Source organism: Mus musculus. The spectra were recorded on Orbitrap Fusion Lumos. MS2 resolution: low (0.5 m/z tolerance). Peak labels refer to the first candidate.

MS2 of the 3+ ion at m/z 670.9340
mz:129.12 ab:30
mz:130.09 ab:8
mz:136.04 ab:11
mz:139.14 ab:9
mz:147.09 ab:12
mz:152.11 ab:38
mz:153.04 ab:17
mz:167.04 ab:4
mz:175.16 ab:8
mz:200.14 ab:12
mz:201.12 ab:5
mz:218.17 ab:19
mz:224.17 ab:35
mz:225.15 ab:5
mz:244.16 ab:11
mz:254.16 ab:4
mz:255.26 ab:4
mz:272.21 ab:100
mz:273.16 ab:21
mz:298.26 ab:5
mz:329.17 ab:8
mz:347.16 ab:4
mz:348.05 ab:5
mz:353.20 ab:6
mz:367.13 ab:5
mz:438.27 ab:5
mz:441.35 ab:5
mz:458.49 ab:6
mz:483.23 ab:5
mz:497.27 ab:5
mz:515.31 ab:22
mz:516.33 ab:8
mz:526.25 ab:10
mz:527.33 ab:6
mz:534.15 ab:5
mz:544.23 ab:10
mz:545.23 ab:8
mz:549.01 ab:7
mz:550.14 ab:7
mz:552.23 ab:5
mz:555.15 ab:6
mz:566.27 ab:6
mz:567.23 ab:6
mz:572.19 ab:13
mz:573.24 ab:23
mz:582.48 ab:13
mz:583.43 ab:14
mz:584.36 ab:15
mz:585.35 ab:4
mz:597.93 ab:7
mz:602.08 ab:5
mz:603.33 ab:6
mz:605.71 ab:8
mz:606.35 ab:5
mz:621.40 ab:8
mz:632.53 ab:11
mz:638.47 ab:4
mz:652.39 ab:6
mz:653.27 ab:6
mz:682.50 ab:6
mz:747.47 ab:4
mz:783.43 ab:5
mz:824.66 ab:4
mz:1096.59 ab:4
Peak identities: {"147.09": "y1 +K", "218.17": "y2 +A", "347.16": "y3 +E", "515.31": "y5 +PA", "441.35": "y8^2 +AKS(+79.97)", "597.93": "y11^2 +PSE", "129.12": "y1-18", "200.14": "y2-18", "329.17": "y3-18", "584.36": "y6-98", "783.43": "y8-98", "1096.59": "y11-98", "632.53": "y12-98^2", "167.04": "b2-98", "224.17": "b3-98", "353.20": "b4-98", "516.33": "y5 M+1", "585.35": "y6-98 M+1"}
Candidate: S(+79.97)PGEAKS(+79.97)PSEAKS(+79.97)PAEAK
Probability: 0.98
Formula: C74H126N21O38P3
Mass error: +0.8 ppm
Matched intensity: 31%
Bonds covered: 6 of 17
From protein: Neurofilament heavy polypeptide (Nefh, P19246)
Neutral mass: 2009.780 Da
Residues whose order the peaks leave open: S1-S7, P8-E10, A11-S13, P14-A15